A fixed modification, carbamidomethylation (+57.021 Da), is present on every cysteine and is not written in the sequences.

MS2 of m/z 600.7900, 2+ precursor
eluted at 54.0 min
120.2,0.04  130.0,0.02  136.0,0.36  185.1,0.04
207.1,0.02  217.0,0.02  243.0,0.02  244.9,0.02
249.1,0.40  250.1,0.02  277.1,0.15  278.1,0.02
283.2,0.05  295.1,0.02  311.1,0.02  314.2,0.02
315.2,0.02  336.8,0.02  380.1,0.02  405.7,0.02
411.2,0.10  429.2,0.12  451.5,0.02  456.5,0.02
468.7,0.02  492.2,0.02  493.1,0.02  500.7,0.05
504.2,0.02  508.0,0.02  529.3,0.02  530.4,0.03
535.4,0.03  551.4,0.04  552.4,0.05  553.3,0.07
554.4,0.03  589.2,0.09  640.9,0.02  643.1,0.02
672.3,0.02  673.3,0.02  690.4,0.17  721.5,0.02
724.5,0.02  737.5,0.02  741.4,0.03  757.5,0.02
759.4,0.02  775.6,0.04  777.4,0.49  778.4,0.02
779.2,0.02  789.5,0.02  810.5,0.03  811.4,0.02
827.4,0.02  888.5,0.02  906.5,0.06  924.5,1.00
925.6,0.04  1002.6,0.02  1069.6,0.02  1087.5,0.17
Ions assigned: imm F at 120.2 | imm Y at 136.0 | y1 at 185.1 | a2 at 249.1 | b2 at 277.1 | y4(2+) at 295.1 | y2-H2O at 314.2 | y3-H2O at 411.2 | y3 at 429.2 | y4 at 589.2 | y5-H2O at 672.3 | y5-NH3 at 673.3 | y5 at 690.4 | y6-H2O at 759.4 | y6 at 777.4 | y6 iso1 at 778.4 | y7-H2O at 906.5 | y7 at 924.5 | y7 iso1 at 925.6 | y8 at 1087.5
Assignment: LYFSTCPFR[+10.0083]
Est. probability: 99%
Modifications: a heavy SILAC label on R9
Theoretical neutral mass: 1199.5673 Da
Backbone bonds with an ion: 7 of 8
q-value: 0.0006
Protein: Nuclear pore complex protein Nup155 (NUP155, O75694)
Taxon: Homo sapiens
Precursor neutral mass: 1199.565 Da
Stretches of unproven order: P7-F8

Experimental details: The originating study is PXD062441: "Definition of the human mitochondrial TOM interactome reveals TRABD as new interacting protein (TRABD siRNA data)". Organism: Homo sapiens. Sample details: strain: HEK293 Flp-In T-REx; material: whole cell lysate; medium: SILAC DMEM high glucose with 10% dialyzed FBS; time: 72 h after siRNA transfection; silac mix: TRABD siRNA versus non-targeting siRNA. The enzyme used for digestion was trypsin. MS2 spectra: HCD, acquired on Orbitrap Ascend. The fragment scans are low resolution (about ±0.5 m/z).